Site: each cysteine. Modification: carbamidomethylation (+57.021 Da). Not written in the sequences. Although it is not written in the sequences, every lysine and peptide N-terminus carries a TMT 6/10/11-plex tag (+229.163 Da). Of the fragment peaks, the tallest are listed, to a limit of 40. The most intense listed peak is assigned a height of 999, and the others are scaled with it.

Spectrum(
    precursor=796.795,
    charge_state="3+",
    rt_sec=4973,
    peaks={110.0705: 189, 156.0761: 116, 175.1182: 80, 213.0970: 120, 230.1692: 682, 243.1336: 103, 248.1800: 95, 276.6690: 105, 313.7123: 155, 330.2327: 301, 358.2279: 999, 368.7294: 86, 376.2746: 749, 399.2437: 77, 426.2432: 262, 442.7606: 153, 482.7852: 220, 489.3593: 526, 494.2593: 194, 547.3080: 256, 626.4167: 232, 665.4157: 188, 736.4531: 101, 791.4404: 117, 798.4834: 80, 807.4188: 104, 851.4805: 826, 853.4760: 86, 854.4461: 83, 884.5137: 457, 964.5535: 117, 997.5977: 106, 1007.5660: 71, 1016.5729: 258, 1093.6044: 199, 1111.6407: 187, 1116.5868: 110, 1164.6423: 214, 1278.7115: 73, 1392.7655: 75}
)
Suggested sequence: QPPLADLEALNLSGNHLK (firm, 99%)
Mods: only the fixed ones | Calculated monoisotopic mass: 2387.3578 Da | Bonds covered: 13 of 17 | Protein's organism: Mus musculus | Precursor neutral mass: 2387.363 Da | Stretches of unproven order: P2-L4, L7-E8, G14-N15
What each peak is:
358.2279	b1
851.4805	b6
376.2746	y1
230.1692	cleaved tag
489.3593	y2
884.5137	y6
330.2327	a1
626.4167	y3
1164.6423	b9
1093.6044	b8
494.2593	internal-PPLAD
110.0705	Imm-H
665.4157	b4
1111.6407	y8
313.7123	y3 2+
442.7606	y6 2+
997.5977	y7
243.1336	internal-LE
736.4531	b5
853.4760	y14-H2O 2+
399.2437	y5 2+
1007.5660	y17-NH3 2+

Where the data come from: The study's record names Homo sapiens and Mus musculus. Lysis, reduction/alkylation, SP3 trypsin digestion, TMT isobaric labelling, pooling, offline high pH reversed-phase fractionation; nanoLC C18 with DDA on Orbitrap Fusion Lumos, positive mode. Recorded for this sample: method: TMT isobaric labelling, high pH reversed-phase fractionation, nanoLC-MS/MS DDA; fraction: fraction 3. Protease used: trypsin. MS/MS fragmentation: HCD.